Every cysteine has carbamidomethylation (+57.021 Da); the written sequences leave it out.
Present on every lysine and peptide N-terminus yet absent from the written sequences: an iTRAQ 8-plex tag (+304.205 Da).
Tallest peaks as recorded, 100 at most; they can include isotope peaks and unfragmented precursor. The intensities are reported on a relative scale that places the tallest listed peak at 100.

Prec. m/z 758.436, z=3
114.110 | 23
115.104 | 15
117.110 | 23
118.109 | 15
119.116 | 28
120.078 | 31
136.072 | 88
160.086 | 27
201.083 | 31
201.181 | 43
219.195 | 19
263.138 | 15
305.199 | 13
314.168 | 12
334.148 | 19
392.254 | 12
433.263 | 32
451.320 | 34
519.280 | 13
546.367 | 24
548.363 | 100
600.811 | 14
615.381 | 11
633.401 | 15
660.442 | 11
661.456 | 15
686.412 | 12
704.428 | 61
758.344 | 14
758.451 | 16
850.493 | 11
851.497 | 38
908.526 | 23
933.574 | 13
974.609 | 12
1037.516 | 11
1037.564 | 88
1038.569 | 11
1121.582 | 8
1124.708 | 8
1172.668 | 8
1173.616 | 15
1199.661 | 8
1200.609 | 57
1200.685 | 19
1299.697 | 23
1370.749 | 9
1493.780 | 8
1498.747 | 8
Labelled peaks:
| m/z | ion |
|---|---|
| 114.110 | reporter ion |
| 115.104 | reporter ion |
| 117.110 | reporter ion |
| 118.109 | reporter ion |
| 119.116 | reporter ion |
| 263.138 | internal-YV |
| 433.263 | b(1) |
| 451.320 | y(1) |
| 546.367 | b(2) |
| 548.363 | y(2) |
| 615.381 | b(3)-H2O |
| 633.401 | b(3) |
| 661.456 | y(3) |
| 686.412 | b(4)-H2O |
| 704.428 | b(4) |
| 851.497 | b(5) |
| 908.526 | b(6) |
| 974.609 | y(6) |
| 1037.564 | b(7) |
| 1038.569 | b(7)+i |
| 1200.609 | b(8) |
| 1299.697 | b(9) |
| 1370.749 | b(10) |
ID: QLSAFGEYVAEILPK 99%
Mods: only the fixed ones; Chemical formula: C92[13C]14H169N23[15N]2O29; Bonds covered: 13 of 14; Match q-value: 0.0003; Species: Mus musculus; Precursor neutral mass: 2272.286 Da; Residues the ladder does not order: E11-I12

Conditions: This sample is of Mus musculus origin. Sample conditions: material: cultured fibroblast cells; time: 24 h treatment; medium: DMEM with 10% fetal bovine serum; mixed in run: normal NIH-3T3 and Ras-transformed NIH-3T3 cells treated with vehicle (DMSO), geldanamycin, PU-H71 or pochoxime A. Digestion: trypsin. Instrument of acquisition: TripleTOF 5600.